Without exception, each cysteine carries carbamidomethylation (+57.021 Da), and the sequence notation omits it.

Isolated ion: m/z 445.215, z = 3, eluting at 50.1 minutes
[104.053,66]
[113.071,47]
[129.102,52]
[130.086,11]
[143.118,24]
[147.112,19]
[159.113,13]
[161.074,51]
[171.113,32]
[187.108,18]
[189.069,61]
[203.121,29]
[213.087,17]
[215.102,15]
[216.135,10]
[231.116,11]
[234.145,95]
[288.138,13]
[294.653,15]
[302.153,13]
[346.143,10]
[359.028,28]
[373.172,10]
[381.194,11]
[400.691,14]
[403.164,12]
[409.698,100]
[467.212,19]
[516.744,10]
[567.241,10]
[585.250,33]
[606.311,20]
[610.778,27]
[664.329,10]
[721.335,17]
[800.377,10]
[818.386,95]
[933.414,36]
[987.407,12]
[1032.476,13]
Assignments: 147.112 y1 +K, 234.145 y2 +S, 606.311 y5 +EKD, 721.335 y6 +D, 818.386 y7 +P, 409.698 y7 2+, 933.414 y8 +D, 467.212 y8 2+, 1032.476 y9 +V, 516.744 y9 2+, 610.778 y11 2+ +GM, 171.113 b2 +LG, 302.153 b3 +M, 129.102 y1-H2O, 130.086 y1-NH3, 216.135 y2-H2O, 294.653 y5-H2O 2+, 800.377 y7-H2O, 400.691 y7-H2O 2+, 143.118 a2, 161.074 internal GM-CO, 187.108 internal VD-CO, 189.069 internal GM, 203.121 internal MV-CO, 213.087 internal DP, 215.102 internal VD, 231.116 internal MV, 288.138 internal GMV, 346.143 internal MVD, 373.172 internal DEK, 403.164 internal GMVD, 585.250 internal PDEKD, 104.053 Imm-M
Proposed sequence: LGMVDPDEKDSK (almost certain)
PTMs: none
Elemental formula: C55H92N14O22S
Calculated mass: 1332.6231 Da
Cleavages seen: 9 of 11
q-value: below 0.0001
Protein: Thioredoxin domain-containing protein (NEMVEDRAFT_v1g234225, A7RMT9)
Residues: 113-124
Organism: Nematostella vectensis
Measured neutral mass: 1332.623 Da
Order not fixed by the main ion series: E8-D10

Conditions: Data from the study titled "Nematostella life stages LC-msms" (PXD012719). The biological material was derived from Nematostella vectensis. Enzymatic digestion was performed using trypsin. Tandem mass spectra were obtained on Q Exactive by means of HCD fragmentation.